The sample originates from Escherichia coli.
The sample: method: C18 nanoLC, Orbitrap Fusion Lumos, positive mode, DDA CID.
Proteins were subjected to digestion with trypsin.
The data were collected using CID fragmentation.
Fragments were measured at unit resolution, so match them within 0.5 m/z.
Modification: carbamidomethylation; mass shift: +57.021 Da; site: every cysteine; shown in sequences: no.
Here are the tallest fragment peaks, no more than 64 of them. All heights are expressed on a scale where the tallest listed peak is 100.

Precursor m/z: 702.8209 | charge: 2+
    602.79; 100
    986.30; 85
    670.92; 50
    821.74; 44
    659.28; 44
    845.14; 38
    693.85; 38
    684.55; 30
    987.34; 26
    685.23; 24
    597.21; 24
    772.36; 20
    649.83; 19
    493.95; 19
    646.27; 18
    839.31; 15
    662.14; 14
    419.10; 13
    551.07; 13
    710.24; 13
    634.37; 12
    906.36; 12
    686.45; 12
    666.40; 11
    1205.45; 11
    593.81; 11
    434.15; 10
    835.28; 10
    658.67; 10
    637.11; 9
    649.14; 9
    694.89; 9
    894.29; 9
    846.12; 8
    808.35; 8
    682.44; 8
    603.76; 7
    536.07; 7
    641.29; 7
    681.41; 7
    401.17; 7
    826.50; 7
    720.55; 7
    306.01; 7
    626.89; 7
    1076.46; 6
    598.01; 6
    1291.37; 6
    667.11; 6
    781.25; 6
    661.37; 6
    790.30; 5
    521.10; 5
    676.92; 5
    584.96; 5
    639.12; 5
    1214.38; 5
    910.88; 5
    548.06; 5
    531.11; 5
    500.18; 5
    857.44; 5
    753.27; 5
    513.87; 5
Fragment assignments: 401.17 = b3-H2O, 419.10 = b3, 434.15 = y4, 493.95 = y8^2, 548.06 = b4-H2O, 593.81 = y9-H2O^2, 597.21 = y5, 602.79 = y9^2, 646.27 = y10^2, 667.11 = a5, 693.85 = precursor-H2O^2, 710.24 = y6, 790.30 = b6-H2O, 808.35 = b6, 839.31 = y7, 986.30 = y8, 987.34 = y8+i, 1291.37 = y10
Plausible peptides: {"ISW(+31.99)M(+15.99)EIYTGEK": "probable"}
Formula: C62H93N13O22S; Monoisotopic mass: 1403.6279 Da; Intensity explained: 42%; Neutral mass: 1403.627 Da; Order not shown by the fragments: T8-K11